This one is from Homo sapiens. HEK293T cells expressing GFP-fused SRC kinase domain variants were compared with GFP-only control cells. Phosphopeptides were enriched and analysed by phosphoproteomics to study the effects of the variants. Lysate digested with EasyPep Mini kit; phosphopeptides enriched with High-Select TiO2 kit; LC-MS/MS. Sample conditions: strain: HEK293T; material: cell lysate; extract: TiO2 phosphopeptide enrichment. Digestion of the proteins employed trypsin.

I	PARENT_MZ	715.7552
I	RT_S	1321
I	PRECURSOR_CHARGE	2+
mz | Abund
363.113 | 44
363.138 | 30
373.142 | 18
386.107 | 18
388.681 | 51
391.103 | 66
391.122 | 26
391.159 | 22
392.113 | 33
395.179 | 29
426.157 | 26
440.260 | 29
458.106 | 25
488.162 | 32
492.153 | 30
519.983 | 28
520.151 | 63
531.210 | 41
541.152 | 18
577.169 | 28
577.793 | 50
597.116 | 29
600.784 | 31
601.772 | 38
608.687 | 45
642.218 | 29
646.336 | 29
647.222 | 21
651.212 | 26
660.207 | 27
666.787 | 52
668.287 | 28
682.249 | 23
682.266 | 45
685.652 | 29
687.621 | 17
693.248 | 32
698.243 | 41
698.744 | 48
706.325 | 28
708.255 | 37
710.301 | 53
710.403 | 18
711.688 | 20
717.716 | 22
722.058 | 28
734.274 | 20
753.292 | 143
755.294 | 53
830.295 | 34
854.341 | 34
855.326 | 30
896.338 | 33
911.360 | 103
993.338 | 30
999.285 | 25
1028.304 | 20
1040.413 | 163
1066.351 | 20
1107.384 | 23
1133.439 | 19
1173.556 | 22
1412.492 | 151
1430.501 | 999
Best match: FY[+79.9663]EGTADEMC[+57.0215]K, very strong, 99%
Elemental formula: C57H84N13O24PS2; Calculated mass: 1429.4931 Da; Share of listed intensity explained: 52%; Bonds covered: 7 of 10; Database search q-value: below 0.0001; From protein: Hydroxyacylglutathione hydrolase, mitochondrial (HAGH, Q16775); Residues: 192-202; Taxon: Homo sapiens; Precursor neutral mass: 1429.496 Da; Residues the ladder does not order: D7-E8, M9-K11
Assignments: a2 (363.113), b2 (391.103), a3 (492.153), b3 (520.151), b4 (577.169), y10^2 (642.218), b5-18 (660.207), y5 (682.249), y6 (753.292), y7 (854.341), y8 (911.360), b8 (993.338), y9 (1040.413), p (1430.501)